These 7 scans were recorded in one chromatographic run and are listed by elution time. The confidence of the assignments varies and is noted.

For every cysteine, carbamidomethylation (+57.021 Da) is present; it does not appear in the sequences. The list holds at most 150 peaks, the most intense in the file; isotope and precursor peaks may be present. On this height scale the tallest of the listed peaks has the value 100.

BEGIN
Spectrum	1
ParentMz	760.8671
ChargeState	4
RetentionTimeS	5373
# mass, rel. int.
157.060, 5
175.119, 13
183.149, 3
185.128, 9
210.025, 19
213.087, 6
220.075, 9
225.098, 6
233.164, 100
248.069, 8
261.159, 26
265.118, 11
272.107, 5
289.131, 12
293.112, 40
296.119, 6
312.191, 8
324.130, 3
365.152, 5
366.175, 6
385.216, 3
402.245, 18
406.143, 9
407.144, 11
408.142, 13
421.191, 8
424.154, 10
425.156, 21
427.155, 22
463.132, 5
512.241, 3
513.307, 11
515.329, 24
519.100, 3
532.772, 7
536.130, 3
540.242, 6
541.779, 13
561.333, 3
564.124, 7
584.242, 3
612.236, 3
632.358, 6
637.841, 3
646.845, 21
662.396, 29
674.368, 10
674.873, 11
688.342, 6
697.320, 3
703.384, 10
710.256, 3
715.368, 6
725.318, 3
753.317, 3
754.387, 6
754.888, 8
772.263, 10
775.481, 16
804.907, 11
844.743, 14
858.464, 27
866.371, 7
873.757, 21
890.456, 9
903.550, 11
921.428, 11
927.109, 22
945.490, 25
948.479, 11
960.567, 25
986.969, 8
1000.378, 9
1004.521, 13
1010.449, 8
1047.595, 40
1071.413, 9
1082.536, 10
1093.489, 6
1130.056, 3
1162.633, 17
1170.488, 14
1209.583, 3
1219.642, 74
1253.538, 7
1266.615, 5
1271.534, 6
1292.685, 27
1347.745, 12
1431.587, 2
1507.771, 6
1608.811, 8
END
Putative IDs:
1) FLCSGGSADHIDAVTCKGDSGGALFLLNR isolated at M+2 [secure, 99%]
PTMs: only the fixed ones | Chemical formula: C129H204N38O43S2 | Monoisotopic mass: 3037.4386 Da | Protein match: C3/C5 convertase (si:ch1073-280e3.1, A0A1S3NRD5) | Residues: 721-749 | Order not fixed by the main ion series: F1-L2, S4-A8, H10-V14, G22-A23, L27-N28
Peaks accounted for:
| m/z | ion |
|---|---|
| 175.12 | y(1) |
| 185.13 | internal AL |
| 220.08 | internal CS-CO |
| 233.16 | a(2) |
| 248.07 | internal CS |
| 261.16 | b(2) |
| 289.13 | internal CK |
| 324.13 | internal ADH |
| 366.18 | internal DHI |
| 385.22 | y(3)-NH3 |
| 402.25 | y(3) |
| 421.19 | b(3) |
| 515.33 | y(4) |
| 662.40 | y(5) |
| 674.37 | y(13)++ |
| 674.87 | y(13)++ iso1 |
| 715.37 | y(20)+++ |
| 754.39 | y(14)++ |
| 754.89 | y(14)++ iso1 |
| 775.48 | y(6) |
| 804.91 | y(15)++ |
| 903.55 | y(8) |
| 960.57 | y(9) |
| 1047.60 | y(10) |
| 1130.06 | y(21)++ |
| 1162.63 | y(11) |
| 1219.64 | y(12) |
| 1347.75 | y(13) |
| 1507.77 | y(14) |
| 1608.81 | y(15) |

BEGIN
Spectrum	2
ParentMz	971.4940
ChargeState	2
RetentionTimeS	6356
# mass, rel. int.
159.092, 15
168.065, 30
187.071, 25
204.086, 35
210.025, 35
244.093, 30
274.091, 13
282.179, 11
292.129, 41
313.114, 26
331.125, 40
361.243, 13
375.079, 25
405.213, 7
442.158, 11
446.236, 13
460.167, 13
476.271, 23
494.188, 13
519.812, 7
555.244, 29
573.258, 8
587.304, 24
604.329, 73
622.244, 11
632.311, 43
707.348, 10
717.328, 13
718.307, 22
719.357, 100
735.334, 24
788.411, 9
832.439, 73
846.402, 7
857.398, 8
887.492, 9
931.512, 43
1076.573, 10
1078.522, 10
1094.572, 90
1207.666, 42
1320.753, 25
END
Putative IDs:
1) SGGEYQLIYVLN(deam)QDTIK [secure, 98%]
PTMs: deamidation on N12 | Chemical formula: C87H136N20O30 | Monoisotopic mass: 1940.9731 Da | Protein match: Complement component C9 (c9, A0A1S3LT49) | Residues: 350-366 | Order not fixed by the main ion series: S1-E4, T15-K17
Peaks accounted for:
| m/z | ion |
|---|---|
| 187.07 | internal GE |
| 244.09 | internal N(deam)Q |
| 292.13 | internal YQ |
| 313.11 | b(4)-H2O |
| 331.13 | b(4) |
| 361.24 | y(3) |
| 405.21 | internal YQL |
| 460.17 | internal N(deam)QDT |
| 476.27 | y(4) |
| 494.19 | b(5) |
| 587.30 | y(5)-NH3 |
| 604.33 | y(5) |
| 622.24 | b(6) |
| 717.33 | b(7)-H2O |
| 718.31 | b(7)-NH3 |
| 719.36 | y(6) |
| 735.33 | b(7) |
| 832.44 | y(7) |
| 931.51 | y(8) |
| 1076.57 | y(9)-H2O |
| 1094.57 | y(9) |
| 1207.67 | y(10) |
| 1320.75 | y(11) |

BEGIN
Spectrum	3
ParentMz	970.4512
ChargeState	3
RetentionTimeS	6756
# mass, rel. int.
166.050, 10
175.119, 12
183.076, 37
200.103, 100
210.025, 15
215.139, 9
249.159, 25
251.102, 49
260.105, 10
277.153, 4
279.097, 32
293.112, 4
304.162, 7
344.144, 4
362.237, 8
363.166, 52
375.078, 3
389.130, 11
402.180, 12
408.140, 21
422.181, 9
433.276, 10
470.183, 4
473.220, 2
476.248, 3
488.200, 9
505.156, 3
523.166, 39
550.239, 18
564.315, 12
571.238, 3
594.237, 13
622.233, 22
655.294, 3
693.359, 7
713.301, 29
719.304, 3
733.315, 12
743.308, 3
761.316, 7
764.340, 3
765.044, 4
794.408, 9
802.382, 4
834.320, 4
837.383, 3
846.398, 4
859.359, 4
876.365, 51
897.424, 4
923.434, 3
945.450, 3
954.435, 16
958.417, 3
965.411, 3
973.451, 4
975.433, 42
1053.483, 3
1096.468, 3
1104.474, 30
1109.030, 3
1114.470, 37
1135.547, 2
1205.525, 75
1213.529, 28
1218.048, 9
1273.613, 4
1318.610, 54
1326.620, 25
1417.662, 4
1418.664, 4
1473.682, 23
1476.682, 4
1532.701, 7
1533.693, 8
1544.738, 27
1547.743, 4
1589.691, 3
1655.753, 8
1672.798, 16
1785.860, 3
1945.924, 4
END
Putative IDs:
1) AQYITDGDVCIQAFLVCCTEMASKK isolated at M+1 [secure, 98%]
PTMs: only the fixed ones | Chemical formula: C123H198N32O41S4 | Monoisotopic mass: 2907.3275 Da | Order not fixed by the main ion series: A1-Q2, T5-D6, G7-V9, S23-K25
Peaks accounted for:
| m/z | ion |
|---|---|
| 183.08 | b(2)-NH3 |
| 200.10 | b(2) |
| 362.24 | y(3) |
| 363.17 | b(3) |
| 389.13 | internal TDGD |
| 402.18 | internal CIQ |
| 433.28 | y(4) |
| 473.22 | internal CIQA |
| 476.25 | b(4) |
| 564.32 | y(5) |
| 655.29 | y(11)-NH3++ |
| 693.36 | y(6) |
| 764.34 | y(13)-NH3++ |
| 794.41 | y(7) |
| 954.44 | y(8) |
| 973.45 | y(16)++ |
| 1096.47 | y(9)-H2O |
| 1109.03 | y(19)++ |
| 1114.47 | y(9) |
| 1213.53 | y(10) |
| 1273.61 | y(22)++ |
| 1326.62 | y(11) |
| 1417.66 | b(13)-H2O |
| 1418.66 | b(13)-H2O iso1 |
| 1473.68 | y(12) |
| 1544.74 | y(13) |
| 1655.75 | y(14)-NH3 |
| 1672.80 | y(14) |
| 1785.86 | y(15) |
| 1945.92 | y(16) |

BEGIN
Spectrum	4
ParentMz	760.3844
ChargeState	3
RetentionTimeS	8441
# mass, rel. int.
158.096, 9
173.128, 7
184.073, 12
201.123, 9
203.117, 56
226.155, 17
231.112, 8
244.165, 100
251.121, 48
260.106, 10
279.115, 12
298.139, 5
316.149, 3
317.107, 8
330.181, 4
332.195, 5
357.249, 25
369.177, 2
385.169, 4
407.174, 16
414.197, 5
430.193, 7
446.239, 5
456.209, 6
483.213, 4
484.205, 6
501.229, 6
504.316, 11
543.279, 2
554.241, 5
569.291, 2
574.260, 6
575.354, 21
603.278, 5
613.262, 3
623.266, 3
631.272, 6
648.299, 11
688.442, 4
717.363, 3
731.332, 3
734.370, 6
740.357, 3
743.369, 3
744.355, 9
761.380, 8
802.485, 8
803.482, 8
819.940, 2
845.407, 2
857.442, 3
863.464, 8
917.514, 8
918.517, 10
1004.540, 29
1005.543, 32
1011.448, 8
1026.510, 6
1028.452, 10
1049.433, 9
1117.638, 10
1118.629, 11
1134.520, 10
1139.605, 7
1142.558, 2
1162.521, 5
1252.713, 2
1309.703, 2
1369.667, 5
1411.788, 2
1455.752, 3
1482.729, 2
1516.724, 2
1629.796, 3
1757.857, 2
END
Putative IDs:
1) FMQFSLDTGIISDNIAFLPK plus a sodium ion in place of a proton (+21.982 Da), site not determined [probable, 90%]
Protein match: Lipocalin (LIPO, B5XCL8) | Residues: 155-174
Peaks accounted for:
| m/z | ion |
|---|---|
| 173.13 | internal SL-CO |
| 201.12 | internal SL |
| 226.16 | y(2)-H2O |
| 244.17 | y(2) |
| 251.12 | a(2) |
| 260.11 | internal MQ |
| 279.12 | b(2) |
| 298.14 | internal ISD-H2O |
| 316.15 | internal ISD |
| 317.11 | internal SDN |
| 332.20 | internal IAF |
| 357.25 | y(3) |
| 407.17 | b(3) |
| 414.20 | internal DNIA |
| 430.19 | internal ISDN |
| 446.24 | internal NIAF |
| 504.32 | y(4) |
| 554.24 | b(4) |
| 575.35 | y(5) |
| 623.27 | b(5)-H2O |
| 688.44 | y(6) |
| 802.49 | y(7) |
| 803.48 | y(7) iso1 |
| 819.94 | y(15)++ |
| 863.46 | y(16)++ |
| 917.51 | y(8) |
| 1004.54 | y(9) |
| 1005.54 | y(9) iso1 |
| 1049.43 | b(9) |
| 1117.64 | y(10) |
| 1134.52 | a(10) |
| 1162.52 | b(10) |

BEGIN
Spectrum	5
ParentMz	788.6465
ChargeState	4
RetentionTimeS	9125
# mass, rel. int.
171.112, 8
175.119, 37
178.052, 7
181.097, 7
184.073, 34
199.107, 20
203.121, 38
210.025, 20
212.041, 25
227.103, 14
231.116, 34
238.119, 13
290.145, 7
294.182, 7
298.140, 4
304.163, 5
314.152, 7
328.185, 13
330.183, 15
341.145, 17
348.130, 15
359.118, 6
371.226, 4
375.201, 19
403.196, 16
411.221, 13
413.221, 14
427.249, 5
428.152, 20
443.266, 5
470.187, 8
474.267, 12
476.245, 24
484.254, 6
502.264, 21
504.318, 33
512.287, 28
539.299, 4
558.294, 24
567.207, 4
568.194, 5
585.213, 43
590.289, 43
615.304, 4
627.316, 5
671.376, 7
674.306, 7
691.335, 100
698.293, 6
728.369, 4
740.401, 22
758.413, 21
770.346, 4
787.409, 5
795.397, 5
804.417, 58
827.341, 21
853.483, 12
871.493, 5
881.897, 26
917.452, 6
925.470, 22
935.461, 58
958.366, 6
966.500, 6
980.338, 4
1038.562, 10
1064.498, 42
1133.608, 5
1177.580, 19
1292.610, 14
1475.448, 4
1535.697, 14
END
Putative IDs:
1) MVVLDISLP(ox)TGFVPENEDLEMLTNSVDR isolated at M+2 [uncertain, 50%]
2) MVVLDISLPTGFVP(ox)ENEDLEMLTNSVDR isolated at M+2 [uncertain, 50%]
Protein match: Venom factor isoform X1 (LOC106592053, A0ABM3DZ83) | Residues: 1506-1533
Peaks accounted for (top candidate):
| m/z | ion |
|---|---|
| 175.12 | y(1) |
| 199.11 | internal PE-CO |
| 203.12 | a(2) |
| 227.10 | internal PE |
| 231.12 | b(2) |
| 290.15 | y(2) |
| 304.16 | internal GFV |
| 328.19 | internal VLD |
| 330.18 | b(3) |
| 341.15 | internal PEN |
| 359.12 | internal NED |
| 443.27 | b(4) |
| 470.19 | internal PENE |
| 476.25 | y(4) |
| 558.29 | b(5) |
| 585.21 | internal PENED |
| 590.29 | y(5) |
| 671.38 | b(6) |
| 674.31 | y(6)-NH3 |
| 691.34 | y(6) |
| 698.29 | internal PENEDL |
| 740.40 | b(7)-H2O |
| 758.41 | b(7) |
| 804.42 | y(7) |
| 853.48 | b(8)-H2O |
| 871.49 | b(8) |
| 917.45 | y(8)-H2O |
| 935.46 | y(8) |
| 1064.50 | y(9) |
| 1177.58 | y(10) |
| 1292.61 | y(11) |
| 1535.70 | y(13) |

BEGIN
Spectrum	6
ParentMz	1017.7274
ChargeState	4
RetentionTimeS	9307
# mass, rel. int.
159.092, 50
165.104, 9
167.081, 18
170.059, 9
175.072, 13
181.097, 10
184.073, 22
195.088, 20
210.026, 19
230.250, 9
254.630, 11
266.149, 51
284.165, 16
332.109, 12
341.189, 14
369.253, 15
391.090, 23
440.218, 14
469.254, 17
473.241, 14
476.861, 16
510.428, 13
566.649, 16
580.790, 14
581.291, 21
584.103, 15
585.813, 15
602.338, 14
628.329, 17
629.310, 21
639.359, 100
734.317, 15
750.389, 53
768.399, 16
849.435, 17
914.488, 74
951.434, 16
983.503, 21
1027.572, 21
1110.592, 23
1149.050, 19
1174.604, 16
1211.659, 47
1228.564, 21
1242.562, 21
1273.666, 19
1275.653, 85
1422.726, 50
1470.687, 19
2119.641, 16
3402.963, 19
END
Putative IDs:
1) SSPSVLFTHYTNLYCDDTWENLFTM(ox)LFQGLQGHK isolated at M+2 [probable, 85%]
PTMs: oxidation on M25 | Chemical formula: C184H265N45O56S2 | Monoisotopic mass: 4064.8713 Da | Protein match: Vitronectin b isoform X1 (vtnb, A0ABM3EP01) | Residues: 272-305 | Order not fixed by the main ion series: P3-Y14, C15-N21, F27-Q28, G29-L30, G32-K34
Peaks accounted for:
| m/z | ion |
|---|---|
| 159.09 | immonium W |
| 175.07 | b(2) |
| 195.09 | internal GH |
| 332.11 | internal DDT |
| 341.19 | y(3) |
| 391.09 | internal CDD |
| 440.22 | b(5)-H2O |
| 469.25 | y(4) |
| 639.36 | y(6) |
| 750.39 | y(7)-NH3 |
| 768.40 | y(13)++ |
| 914.49 | y(8) |
| 1027.57 | y(9) |
| 1174.60 | y(10) |
| 1211.66 | y(11)-CH4SO |
| 1228.56 | y(20)++ |
| 1275.65 | y(11) |
| 1422.73 | y(12) |

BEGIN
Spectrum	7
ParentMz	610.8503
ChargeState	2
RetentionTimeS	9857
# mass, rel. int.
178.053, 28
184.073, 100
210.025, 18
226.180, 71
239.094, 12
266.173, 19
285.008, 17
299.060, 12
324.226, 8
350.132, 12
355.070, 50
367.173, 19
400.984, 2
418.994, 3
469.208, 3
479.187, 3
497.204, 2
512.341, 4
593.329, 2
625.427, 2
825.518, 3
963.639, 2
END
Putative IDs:
1) SFDFVLPLLGL [probable, 90%]
PTMs: none | Chemical formula: C61H93N11O15 | Monoisotopic mass: 1219.6853 Da | Protein match: Apolipoprotein B-100 (apoba, A0A1S3SQ44) | Residues: 1306-1316 | Order not fixed by the main ion series: S1-D3, P7-L11
Peaks accounted for:
| m/z | ion |
|---|---|
| 350.13 | b(3) |
| 469.21 | a(4) |
| 479.19 | b(4)-H2O |
| 497.20 | b(4) |
| 512.34 | y(5) |
| 625.43 | y(6) |

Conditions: Material from Salmo salar was analysed. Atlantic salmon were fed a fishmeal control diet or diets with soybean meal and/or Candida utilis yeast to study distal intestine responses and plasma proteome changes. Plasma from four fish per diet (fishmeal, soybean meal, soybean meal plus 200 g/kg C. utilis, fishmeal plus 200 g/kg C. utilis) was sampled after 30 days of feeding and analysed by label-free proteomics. Recorded for this sample: material: blood plasma. Peptides were produced with trypsin as the protease. Instrument | Q Exactive.